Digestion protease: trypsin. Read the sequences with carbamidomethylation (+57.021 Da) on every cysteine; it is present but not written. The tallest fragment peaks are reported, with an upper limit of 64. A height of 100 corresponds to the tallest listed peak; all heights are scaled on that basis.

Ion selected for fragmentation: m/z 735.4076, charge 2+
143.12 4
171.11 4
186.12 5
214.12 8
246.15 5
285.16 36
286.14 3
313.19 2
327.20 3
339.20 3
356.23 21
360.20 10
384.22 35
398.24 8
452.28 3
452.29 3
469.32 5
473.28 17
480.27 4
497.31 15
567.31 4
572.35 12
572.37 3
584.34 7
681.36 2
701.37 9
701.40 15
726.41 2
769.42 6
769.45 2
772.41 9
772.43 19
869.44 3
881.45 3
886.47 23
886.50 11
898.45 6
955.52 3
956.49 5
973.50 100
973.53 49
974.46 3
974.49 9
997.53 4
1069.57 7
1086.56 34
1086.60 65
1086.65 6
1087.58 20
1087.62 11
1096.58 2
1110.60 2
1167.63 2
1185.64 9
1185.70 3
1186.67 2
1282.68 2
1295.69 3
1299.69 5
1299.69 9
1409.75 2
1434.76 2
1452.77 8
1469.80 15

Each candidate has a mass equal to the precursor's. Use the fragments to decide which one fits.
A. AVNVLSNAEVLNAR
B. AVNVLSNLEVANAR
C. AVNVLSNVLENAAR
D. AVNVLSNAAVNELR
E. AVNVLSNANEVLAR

Result: A, AVNVLSNAEVLNAR. Matched b and y ion counts: 21 for A, 15 for B, 13 for C, 14 for D and 15 for E.

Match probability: 99%
Annotation: 246.15 is y2, 360.20 is y3, 473.28 is y4, 572.35 is y5, 701.40 is y6, 772.43 is y7, 886.47 is y8, 973.50 is y9, 1086.60 is y10, 1185.64 is y11, 1299.69 is y12, 171.11 is b2, 285.16 is b3, 384.22 is b4, 497.31 is b5, 584.34 is b6, 769.42 is b8, 898.45 is b9, 997.53 is b10, 1110.60 is b11, 1295.69 is b13, 869.44 is y8-NH3, 956.49 is y9-NH3, 1069.57 is y10-NH3, 1167.63 is y11-H2O, 1282.68 is y12-NH3, 480.27 is b5-NH3, 567.31 is b6-NH3, 681.36 is b7-NH3, 881.45 is b9-NH3, 143.12 is a2, 356.23 is a4, 726.41 is parent-H2O^2, 1469.80 is parent, 214.12 is internal-VN, 313.19 is internal-VNV, 398.24 is internal-VLNA